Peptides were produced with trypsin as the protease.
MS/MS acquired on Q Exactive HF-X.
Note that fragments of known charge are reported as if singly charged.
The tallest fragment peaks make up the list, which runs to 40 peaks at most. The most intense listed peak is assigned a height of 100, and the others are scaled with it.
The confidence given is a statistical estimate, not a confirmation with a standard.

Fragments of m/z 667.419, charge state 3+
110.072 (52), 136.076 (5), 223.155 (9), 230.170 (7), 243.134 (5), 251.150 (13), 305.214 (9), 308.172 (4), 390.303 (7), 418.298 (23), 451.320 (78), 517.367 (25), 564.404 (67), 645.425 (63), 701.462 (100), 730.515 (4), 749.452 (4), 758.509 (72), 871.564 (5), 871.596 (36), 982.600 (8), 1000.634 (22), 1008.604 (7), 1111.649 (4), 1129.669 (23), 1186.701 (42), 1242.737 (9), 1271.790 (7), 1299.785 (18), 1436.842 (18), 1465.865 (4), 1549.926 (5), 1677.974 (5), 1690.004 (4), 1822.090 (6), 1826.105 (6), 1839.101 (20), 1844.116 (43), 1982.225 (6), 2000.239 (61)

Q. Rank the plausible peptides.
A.
#1 [+304.2071]-LVQLLEEGIHLK[+304.2071]: 99%

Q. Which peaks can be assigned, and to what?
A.
110.072: imm(H)
223.155: IH-CO internal
243.134: LE internal
251.150: IH internal
305.214: tag ion
308.172: GIH internal
390.303: a1
418.298: b1
451.320: y1
517.367: b2
564.404: y2
645.425: b3
701.462: y3
730.515: a4
758.509: b4
871.564: y5
871.596: b5
982.600: y6-H2O
1000.634: b6
1129.669: b7
1186.701: b8
1242.737: y8
1271.790: a9
1299.785: b9
1436.842: b10
1465.865: y10-H2O
1549.926: b11
2000.239: prec